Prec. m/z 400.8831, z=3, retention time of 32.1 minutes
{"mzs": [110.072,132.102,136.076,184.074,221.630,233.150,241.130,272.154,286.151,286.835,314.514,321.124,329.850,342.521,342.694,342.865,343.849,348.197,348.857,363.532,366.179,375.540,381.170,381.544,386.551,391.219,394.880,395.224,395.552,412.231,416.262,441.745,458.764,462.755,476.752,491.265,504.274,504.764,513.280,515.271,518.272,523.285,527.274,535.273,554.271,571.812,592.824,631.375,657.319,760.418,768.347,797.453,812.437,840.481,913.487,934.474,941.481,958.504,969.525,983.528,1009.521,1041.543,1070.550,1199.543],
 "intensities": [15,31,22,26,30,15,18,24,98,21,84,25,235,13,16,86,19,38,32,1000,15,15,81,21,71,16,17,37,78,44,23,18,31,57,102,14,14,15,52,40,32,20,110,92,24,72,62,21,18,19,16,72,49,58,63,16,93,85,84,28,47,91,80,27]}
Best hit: RERLEQEQL
Conf.: 0.90
Other contenders: none found
Calculated monoisotopic mass: 1199.6258 Da | Precursor error: +1.3 ppm | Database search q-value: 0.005 | Organism: Homo sapiens | Order not shown by the fragments: R1-E2, L4-E5
What each peak is: [(132.102, "y1"), (221.630, "b3(2+)"), (286.151, "b2"), (342.694, "b5(2+)"), (394.880, "prec-H2O(3+)"), (535.273, "b8(2+)"), (812.437, "b6"), (913.487, "a7"), (941.481, "b7")]
Likely co-fragmented peptide: RERELRETL/3 at m/z 401.23, with y2 233.150, y5 631.375, y6 760.418, b6 840.481, b7 969.525

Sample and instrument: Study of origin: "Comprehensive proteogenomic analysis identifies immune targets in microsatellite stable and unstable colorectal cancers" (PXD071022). Sample: Homo sapiens. The sample: material: primary tumor tissue (large intestine); clinical group: colorectal adenocarcinoma; extract: HLA class I peptides (W6/32 immunoprecipitation). No protease step here; the peptides were measured undigested. The experiment used Orbitrap Ascend as its mass spectrometer.